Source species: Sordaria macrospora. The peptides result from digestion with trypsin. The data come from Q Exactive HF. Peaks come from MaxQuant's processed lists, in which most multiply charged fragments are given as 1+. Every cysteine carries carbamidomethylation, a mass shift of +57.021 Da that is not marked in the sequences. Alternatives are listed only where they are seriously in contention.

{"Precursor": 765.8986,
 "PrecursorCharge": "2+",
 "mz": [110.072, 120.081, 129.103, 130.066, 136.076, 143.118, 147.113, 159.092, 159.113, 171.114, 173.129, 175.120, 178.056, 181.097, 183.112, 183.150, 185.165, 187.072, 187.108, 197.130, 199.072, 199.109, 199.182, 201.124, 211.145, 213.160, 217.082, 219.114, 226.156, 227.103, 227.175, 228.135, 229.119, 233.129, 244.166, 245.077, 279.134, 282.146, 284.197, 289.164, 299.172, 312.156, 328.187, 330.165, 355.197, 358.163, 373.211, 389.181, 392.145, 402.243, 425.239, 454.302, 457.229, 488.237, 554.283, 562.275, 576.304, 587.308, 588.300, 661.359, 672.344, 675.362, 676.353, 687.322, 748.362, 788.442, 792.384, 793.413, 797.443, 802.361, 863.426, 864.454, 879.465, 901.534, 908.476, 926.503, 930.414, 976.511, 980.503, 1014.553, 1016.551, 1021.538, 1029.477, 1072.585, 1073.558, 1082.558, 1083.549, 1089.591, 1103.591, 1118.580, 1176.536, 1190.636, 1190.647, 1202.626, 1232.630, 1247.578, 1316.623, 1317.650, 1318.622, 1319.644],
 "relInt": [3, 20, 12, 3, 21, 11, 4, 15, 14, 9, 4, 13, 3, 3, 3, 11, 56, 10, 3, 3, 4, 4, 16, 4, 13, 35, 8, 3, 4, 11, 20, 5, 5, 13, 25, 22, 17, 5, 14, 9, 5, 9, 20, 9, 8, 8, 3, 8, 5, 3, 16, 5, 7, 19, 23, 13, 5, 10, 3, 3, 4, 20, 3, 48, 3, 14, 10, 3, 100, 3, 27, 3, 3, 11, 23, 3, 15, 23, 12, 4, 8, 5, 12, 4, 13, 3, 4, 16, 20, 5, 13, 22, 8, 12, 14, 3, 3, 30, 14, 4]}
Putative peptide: AVQESDLIICLGGR
Match confidence: probable, 90%
Could also be: none in contention
Calculated monoisotopic mass: 1529.7872 Da | Precursor mass error: -3.0 ppm | Share of listed intensity explained: 13% | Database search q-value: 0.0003 | Order taken from the database: A1-V2
Fragment ions: 143.118 -> a2, 171.114 -> b2, 175.120 -> y1, 282.146 -> b3-NH3, 289.164 -> y3, 299.172 -> b3, 402.243 -> y4, 562.275 -> y5, 672.344 -> y12-NH3++, 675.362 -> y6, 788.442 -> y7, 901.534 -> y8, 1016.551 -> y9, 1103.591 -> y10, 1232.630 -> y11